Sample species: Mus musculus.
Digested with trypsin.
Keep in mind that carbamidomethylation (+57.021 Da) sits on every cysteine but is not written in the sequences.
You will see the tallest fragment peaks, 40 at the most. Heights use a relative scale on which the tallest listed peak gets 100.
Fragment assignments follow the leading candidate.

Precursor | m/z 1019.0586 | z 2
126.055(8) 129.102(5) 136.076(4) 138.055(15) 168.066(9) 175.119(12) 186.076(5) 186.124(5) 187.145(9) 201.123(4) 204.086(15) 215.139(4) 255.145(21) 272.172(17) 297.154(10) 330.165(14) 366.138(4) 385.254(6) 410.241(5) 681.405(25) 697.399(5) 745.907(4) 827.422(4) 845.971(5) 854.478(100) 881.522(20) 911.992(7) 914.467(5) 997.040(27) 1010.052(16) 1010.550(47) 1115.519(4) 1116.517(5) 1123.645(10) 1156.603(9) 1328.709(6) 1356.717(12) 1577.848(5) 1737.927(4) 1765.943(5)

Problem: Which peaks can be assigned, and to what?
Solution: [(175.119, "y1"), (187.145, "a2"), (201.123, "int(IS)"), (215.139, "b2"), (255.145, "y2-NH3"), (272.172, "y2"), (297.154, "int(PAQ)"), (330.165, "b3"), (385.254, "y3"), (410.241, "int(LPAQ)"), (681.405, "y6"), (697.399, "y12 2+"), (745.907, "y13-NH3 2+"), (845.971, "y15-NH3 2+"), (854.478, "y15 2+"), (881.522, "y8"), (911.992, "y16 2+"), (914.467, "b8"), (1010.052, "precursor-H2O 2+"), (1123.645, "y10"), (1156.603, "b10"), (1328.709, "a12"), (1356.717, "b12"), (1577.848, "y14-NH3"), (1765.943, "b16")]

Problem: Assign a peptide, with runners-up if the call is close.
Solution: TLDISNNRLESLPAQLPR
Confidence in the match: 99%